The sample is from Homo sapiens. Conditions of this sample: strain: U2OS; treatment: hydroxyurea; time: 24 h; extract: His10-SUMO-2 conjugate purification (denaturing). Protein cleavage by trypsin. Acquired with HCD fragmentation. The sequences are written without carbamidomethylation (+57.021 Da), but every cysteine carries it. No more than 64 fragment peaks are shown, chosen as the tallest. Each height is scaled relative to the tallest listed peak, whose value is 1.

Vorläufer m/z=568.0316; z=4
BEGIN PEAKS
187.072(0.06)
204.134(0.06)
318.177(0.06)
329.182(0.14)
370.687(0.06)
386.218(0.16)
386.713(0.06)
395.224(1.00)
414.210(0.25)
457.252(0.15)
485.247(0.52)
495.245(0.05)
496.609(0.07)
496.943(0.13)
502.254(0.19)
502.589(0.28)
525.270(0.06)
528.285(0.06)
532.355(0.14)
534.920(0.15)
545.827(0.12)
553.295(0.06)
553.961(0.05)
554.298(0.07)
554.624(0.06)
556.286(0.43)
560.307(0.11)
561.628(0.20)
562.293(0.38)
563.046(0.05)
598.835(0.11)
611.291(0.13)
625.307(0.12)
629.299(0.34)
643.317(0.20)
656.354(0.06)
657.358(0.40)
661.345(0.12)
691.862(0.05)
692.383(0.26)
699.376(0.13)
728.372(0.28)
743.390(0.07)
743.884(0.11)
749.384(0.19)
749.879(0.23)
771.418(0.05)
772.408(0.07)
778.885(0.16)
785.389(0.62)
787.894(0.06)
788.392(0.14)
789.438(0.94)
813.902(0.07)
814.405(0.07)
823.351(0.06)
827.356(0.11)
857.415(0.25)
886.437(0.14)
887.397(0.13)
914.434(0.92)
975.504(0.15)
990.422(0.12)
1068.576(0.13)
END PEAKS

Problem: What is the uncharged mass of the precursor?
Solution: (m/z − 1.00728) × 4 = 2268.097 Da.

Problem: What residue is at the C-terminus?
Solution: K, lysine.

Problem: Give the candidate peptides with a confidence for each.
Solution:
#1 REQAASEDADKGPKEPLENGK, firm, 99%

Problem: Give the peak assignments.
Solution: 485.247 -> b4, 556.286 -> b5, 657.358 -> y6, 414.210 -> b3, 857.415 -> y16²⁺, 749.879 -> y14²⁺ 13C, 643.317 -> b6, 749.384 -> y14²⁺, 386.218 -> a3, 457.252 -> a4, 329.182 -> y6²⁺, 887.397 -> b8, 1068.576 -> y10, 625.307 -> b6-H2O, 598.835 -> y11²⁺, 560.307 -> y5, 814.405 -> y15²⁺ 13C, 813.902 -> y15²⁺, 204.134 -> y2, 656.354 -> y12²⁺, 318.177 -> y3, 495.245 -> b14³⁺, 691.862 -> y13²⁺